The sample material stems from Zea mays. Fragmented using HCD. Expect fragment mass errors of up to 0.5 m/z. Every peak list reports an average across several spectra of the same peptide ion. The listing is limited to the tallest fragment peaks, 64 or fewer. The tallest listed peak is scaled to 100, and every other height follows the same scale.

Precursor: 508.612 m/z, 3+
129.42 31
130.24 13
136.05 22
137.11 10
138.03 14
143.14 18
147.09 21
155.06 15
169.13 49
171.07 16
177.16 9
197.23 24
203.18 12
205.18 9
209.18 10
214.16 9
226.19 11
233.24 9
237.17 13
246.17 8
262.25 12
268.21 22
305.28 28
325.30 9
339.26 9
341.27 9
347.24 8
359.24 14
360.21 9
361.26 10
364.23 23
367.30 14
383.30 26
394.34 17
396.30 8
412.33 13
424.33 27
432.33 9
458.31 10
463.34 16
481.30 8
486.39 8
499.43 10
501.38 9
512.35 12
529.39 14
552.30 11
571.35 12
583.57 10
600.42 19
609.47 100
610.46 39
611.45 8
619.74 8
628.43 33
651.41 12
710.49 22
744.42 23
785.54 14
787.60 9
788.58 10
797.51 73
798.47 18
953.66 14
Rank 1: PVAVGFGVSTPEHVK
ID confidence: 99%
Calculated mass: 1522.8144 Da
Peaks accounted for: 147.09 y1; 246.17 y2; 383.30 y3; 512.35 y4; 609.47 y5; 710.49 y6; 797.51 y7; 953.66 y9; 197.23 b2; 268.21 b3; 367.30 b4; 424.33 b5; 628.43 b7; 364.23 b8^2; 458.31 b10^2; 169.13 a2; 396.30 a5; 571.35 b6 or b12^2; 610.46 y5 13C; 798.47 y7 13C